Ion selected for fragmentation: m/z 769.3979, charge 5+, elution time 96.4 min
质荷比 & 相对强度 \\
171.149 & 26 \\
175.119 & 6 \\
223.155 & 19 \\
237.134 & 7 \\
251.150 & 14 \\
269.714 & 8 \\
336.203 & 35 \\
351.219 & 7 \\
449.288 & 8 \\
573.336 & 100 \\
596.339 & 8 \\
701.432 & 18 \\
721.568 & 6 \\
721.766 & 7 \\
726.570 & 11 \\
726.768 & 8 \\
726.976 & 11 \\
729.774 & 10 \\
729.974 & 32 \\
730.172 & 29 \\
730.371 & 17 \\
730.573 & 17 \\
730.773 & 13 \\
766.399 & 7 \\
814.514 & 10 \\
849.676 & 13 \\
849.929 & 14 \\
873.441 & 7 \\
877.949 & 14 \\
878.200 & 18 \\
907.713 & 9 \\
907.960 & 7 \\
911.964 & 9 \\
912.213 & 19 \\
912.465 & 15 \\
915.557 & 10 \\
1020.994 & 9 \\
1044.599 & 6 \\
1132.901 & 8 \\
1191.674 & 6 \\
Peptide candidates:
  VVHIIQSREPSLKNSNPDEIEIDFETLKPSTLR and a calcium ion in place of two protons (+37.947 Da), position not fixed by the fragments	40%
Measured neutral mass: 3841.953 Da
Assigned peaks:
- 573.336: y5
- 336.203: b3
- 729.974: y31^5+ isotope
- 730.172: y31^5+ 2nd isotope
- 171.149: a2
- 223.155: HI-CO internal
- 701.432: y6
- 730.371: y31^5+ 3rd isotope
- 251.150: HI internal
- 729.774: y31^5+
- 915.557: y8
- 814.514: y7
- 1020.994: y17^2+
- 449.288: b4
- 596.339: y10^2+
- 766.399: y13-NH3^2+
- 237.134: VH internal
- 351.219: y6^2+
- 175.119: y1
- 1191.674: y10
- 1044.599: y9

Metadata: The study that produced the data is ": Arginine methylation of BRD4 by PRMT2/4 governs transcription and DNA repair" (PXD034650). Biological source: Homo sapiens. The study asks how PRMT2/4-mediated arginine methylation regulates BRD4 in transcription and DNA repair. Myc-BRD4 expressed in HEK293T cells was immunoprecipitated, gel-separated and digested to map arginine methylation sites by LC-MS/MS. Sample details: strain: HEK293T; material: Myc-BRD4 immunoprecipitate gel band; genotype: overexpression of Myc-BRD4. Proteins were digested with trypsin. MS/MS on Orbitrap Fusion Lumos, fragmentation by HCD.